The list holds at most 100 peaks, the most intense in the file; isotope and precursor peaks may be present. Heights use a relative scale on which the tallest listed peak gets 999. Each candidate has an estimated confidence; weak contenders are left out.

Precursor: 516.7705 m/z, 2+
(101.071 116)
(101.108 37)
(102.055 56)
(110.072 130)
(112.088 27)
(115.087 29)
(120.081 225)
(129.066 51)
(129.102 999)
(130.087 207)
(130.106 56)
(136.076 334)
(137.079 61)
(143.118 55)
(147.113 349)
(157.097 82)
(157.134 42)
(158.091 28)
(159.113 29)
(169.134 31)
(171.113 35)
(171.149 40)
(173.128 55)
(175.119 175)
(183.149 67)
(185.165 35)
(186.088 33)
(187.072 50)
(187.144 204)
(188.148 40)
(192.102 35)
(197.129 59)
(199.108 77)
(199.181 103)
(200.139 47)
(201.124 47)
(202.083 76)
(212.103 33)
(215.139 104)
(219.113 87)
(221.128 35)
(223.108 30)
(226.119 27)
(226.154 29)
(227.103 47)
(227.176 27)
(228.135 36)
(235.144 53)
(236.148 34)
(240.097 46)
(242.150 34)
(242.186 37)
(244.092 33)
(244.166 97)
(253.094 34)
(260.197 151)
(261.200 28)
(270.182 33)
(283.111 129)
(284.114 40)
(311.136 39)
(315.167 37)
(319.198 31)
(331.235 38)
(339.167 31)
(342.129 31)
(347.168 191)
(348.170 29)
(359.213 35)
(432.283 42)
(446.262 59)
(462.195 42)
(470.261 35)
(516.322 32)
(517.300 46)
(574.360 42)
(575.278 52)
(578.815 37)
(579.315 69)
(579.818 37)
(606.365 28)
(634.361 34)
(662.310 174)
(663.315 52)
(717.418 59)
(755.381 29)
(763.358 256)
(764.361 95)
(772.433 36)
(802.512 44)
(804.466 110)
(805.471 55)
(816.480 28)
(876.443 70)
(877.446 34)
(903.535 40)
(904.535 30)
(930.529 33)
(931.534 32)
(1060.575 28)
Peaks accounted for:
112.088,immonium R-NH3
129.102,a2
130.106,a2 M+1
157.097,b2
158.091,y1-NH3
175.119,y1
242.186,a3
270.182,b3
347.168,y3
348.170,y3 M+1
462.195,y4
575.278,y5
662.310,y6
663.315,y6 M+1
763.358,y7
764.361,y7 M+1
876.443,y8
877.446,y8 M+1
Match: GVITSLDGDR
Assignment confidence: 99%
Mods: none
Monoisotopic mass: 1031.5247 Da
Mass error: +1.7 ppm
Intensity explained: 32%
Bond coverage: 7 of 9
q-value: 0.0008
Residues whose order the peaks leave open: G1-V2, G8-D9

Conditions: Organism(s): Drosophila melanogaster. Protein digestion was performed with trypsin. Mass spectrometer: Q Exactive. Fragmentation method: HCD.